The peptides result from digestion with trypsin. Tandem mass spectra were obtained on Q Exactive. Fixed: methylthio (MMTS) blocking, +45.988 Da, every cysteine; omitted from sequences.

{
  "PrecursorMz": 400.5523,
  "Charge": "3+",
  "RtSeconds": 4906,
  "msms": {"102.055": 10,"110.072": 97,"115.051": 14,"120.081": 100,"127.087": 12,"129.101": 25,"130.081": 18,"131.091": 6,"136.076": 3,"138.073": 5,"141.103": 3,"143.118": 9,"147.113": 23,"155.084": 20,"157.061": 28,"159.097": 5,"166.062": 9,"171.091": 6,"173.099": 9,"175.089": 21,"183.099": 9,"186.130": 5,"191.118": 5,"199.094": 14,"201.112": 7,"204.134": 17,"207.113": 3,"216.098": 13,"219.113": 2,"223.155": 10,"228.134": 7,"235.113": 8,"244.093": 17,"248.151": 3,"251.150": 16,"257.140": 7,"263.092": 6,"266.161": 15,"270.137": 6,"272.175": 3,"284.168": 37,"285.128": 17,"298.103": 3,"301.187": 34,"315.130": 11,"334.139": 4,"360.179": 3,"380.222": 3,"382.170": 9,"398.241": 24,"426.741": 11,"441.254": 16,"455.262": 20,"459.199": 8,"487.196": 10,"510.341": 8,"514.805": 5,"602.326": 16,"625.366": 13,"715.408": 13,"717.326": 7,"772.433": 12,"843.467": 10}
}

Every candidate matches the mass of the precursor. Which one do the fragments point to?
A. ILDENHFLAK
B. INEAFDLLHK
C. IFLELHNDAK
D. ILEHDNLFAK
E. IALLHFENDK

Option B. Tally of matched b and y ions: 1 for A, 7 for B, 1 for C, 1 for D and 1 for E.

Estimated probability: 0.99
Ion assignments: imm F at 120.081, imm H at 110.072, y2 at 284.168, y1-H2O at 129.101, y1 at 147.113, y2-H2O at 266.161, y5 at 625.366, y6 at 772.433, NEA internal at 315.130, imm E at 102.055, y7 at 843.467, y4 at 510.341, b2 at 228.134, AFD internal at 334.139, y3-NH3 at 380.222